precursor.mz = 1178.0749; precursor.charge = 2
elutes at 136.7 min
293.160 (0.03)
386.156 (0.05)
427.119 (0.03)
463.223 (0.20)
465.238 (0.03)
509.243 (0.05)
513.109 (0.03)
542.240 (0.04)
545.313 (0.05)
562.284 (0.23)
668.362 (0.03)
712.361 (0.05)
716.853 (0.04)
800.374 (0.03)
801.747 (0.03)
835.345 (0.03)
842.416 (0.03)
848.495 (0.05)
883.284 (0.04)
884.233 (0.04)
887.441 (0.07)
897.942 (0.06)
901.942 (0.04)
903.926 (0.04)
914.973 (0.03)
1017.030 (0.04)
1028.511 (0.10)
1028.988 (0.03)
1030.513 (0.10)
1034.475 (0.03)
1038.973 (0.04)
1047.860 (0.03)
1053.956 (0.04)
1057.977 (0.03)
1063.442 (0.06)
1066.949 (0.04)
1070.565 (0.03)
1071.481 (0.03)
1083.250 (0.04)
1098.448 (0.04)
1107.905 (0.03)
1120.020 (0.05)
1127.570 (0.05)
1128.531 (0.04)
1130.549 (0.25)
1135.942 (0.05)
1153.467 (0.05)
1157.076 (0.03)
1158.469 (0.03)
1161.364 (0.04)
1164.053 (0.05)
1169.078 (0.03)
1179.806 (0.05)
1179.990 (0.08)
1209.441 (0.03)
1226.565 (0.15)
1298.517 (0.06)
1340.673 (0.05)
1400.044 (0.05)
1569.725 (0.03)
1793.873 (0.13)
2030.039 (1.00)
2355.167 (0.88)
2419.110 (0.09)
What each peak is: -
Possible identities: no peptide assigned
Neutral mass: 2354.135 Da

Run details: The biological material was derived from Homo sapiens. Conditions of this sample: material: esophageal biopsy. Protease: trypsin. Instrument = timsTOF Pro 2.